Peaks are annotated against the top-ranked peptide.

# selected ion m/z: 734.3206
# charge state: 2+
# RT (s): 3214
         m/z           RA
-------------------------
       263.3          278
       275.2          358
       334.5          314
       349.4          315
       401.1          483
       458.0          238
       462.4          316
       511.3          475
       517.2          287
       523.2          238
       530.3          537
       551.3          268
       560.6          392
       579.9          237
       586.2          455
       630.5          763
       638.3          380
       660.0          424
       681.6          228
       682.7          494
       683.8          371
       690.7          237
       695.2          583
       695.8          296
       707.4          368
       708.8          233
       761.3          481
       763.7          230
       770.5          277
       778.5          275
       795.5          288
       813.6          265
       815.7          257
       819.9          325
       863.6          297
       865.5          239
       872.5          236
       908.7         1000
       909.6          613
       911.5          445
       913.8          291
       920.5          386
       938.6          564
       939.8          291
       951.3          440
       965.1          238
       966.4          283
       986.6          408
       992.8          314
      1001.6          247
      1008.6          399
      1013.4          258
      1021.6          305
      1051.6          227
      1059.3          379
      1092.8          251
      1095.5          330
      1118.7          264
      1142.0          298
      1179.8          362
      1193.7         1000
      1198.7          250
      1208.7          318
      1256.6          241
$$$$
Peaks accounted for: y2 = 275.2; y5 = 560.6; y6 = 707.4; y7 = 778.5; y8 = 938.6; y11 = 1179.8; b5 = 530.3; b7 = 761.3; b11 = 1193.7; y8 isotope = 939.8
ID: QC[+57.0215]VAAC[+57.0215]AFEGVQQ [0.90]
Error: -1.1 ppm; Matched intensity: 20%; Bonds covered: 6 of 12; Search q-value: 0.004; Taxon: Sus scrofa; Residues the ladder does not order: Q1-C2, V3-A5, E9-V11

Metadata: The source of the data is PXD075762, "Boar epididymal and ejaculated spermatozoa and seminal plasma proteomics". Origin (species): Sus scrofa domesticus. The study characterises the proteomes of boar epididymal spermatozoa, ejaculated spermatozoa and seminal plasma to identify seminal plasma proteins bound to ejaculated sperm. Pooled samples from several boars were separated by SDS-PAGE into 20 gel bands each, and each band was analysed by nanoLC-MS/MS, in technical triplicate for the sperm samples. Conditions of this sample: strain: Pietrain; material: epididymal spermatozoa; health: mature fertile; fraction: gel band 16; extract: SDS extraction, SDS-PAGE in-gel tryptic digest. Enzyme used for proteolysis: trypsin. Acquired on LTQ Orbitrap Velos with CID. Fragment tolerance: 0.5 m/z.